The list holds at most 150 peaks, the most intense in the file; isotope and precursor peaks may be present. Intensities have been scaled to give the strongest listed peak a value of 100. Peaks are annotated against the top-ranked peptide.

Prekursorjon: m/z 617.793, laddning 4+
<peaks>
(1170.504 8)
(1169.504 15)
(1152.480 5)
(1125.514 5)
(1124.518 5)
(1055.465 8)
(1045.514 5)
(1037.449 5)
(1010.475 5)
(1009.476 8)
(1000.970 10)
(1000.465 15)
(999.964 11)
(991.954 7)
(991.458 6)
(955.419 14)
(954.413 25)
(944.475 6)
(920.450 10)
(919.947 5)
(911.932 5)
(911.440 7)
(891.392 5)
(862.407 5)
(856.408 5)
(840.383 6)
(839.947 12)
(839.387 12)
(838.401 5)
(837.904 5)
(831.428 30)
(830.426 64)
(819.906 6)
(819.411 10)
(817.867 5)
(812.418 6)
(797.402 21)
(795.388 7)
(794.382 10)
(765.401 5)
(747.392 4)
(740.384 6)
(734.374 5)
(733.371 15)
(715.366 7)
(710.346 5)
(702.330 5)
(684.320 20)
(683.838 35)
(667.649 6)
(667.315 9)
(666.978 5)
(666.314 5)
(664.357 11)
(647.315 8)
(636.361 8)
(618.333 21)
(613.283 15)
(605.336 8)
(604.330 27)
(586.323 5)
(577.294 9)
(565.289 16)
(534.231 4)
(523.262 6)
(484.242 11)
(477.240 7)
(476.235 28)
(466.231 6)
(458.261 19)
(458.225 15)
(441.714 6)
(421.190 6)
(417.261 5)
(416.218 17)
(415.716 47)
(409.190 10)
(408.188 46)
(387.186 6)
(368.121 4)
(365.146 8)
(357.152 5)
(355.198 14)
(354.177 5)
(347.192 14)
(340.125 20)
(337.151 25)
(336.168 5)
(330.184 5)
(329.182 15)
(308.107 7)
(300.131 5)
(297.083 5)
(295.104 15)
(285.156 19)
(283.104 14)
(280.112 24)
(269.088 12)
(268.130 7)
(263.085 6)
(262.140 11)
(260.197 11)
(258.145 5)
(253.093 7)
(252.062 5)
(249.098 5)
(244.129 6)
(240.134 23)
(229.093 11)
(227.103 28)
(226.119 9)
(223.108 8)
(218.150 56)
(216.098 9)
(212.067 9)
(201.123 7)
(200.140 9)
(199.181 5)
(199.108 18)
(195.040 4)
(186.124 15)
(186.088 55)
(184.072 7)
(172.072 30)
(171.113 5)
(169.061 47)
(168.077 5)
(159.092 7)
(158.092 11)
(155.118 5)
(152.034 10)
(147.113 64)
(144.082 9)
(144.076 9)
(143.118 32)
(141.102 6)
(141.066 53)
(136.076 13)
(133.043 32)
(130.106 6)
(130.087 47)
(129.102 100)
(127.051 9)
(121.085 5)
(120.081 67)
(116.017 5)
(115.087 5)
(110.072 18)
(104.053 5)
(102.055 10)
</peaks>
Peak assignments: {"147.113": "y1", "218.150": "y2", "347.192": "y3", "476.235": "y4", "604.330": "y5", "733.371": "y6", "830.426": "y7", "415.716": "y7++", "944.475": "y8", "1045.514": "y9", "523.262": "y9++", "919.947": "y15++", "999.964": "y16++", "666.978": "y16+++", "186.088": "b2", "300.131": "b3", "357.152": "b4", "129.102": "y1-H2O", "130.087": "y1-NH3", "200.140": "y2-H2O", "201.123": "y2-NH3", "329.182": "y3-H2O", "458.225": "y4-H2O", "586.323": "y5-H2O", "715.366": "y6-H2O", "812.418": "y7-H2O", "837.904": "y14-NH3++", "911.440": "y15-NH3++", "991.458": "y16-NH3++", "168.077": "b2-H2O", "169.061": "b2-NH3", "283.104": "b3-NH3", "340.125": "b4-NH3", "158.092": "a2", "285.156": "internal NGI", "355.198": "internal PEK", "387.186": "internal EKE", "417.261": "internal FLR", "421.190": "internal IC(+57.02)F", "484.242": "internal PEKE", "534.231": "internal RFDD", "577.294": "internal C(+57.02)FLR", "613.283": "internal PEKEE", "684.320": "internal PEKEEA", "102.055": "immonium E", "120.081": "immonium F", "133.043": "immonium C(cam)", "121.085": "immonium F M+1", "130.106": "y1-H2O M+1", "330.184": "y3-H2O M+1", "416.218": "y7++ M+1", "477.240": "y4 M+1", "605.336": "y5 M+1", "667.315": "y16+++ M+1", "667.649": "y16+++ M+2", "734.374": "y6 M+1", "831.428": "y7 M+1", "838.401": "y14-NH3++ M+1", "920.450": "y15++ M+1", "991.954": "y16-NH3++ M+1", "1000.465": "y16++ M+1", "1000.970": "y16++ M+2"}
Proposed sequence: ANNGIC(+57.02)FLRFDDTNPEKEEAK
Estimated probability: 99%
Modified residues: carbamidomethylation on C6; Chemical formula: C105H162N30O37S; Calculated monoisotopic mass: 2467.1438 Da; Intensity explained: 53%; Backbone bonds with an ion: 14 of 20; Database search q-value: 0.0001; Organism: Mus musculus; Residues the ladder does not order: A1-N2, F7-D12

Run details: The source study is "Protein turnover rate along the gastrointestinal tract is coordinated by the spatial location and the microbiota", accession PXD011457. Species of origin: Mus musculus. Recorded for this sample: fraction: SAX fraction pH 3. Enzymatic digestion was performed using trypsin. Note that fragmentation was by HCD.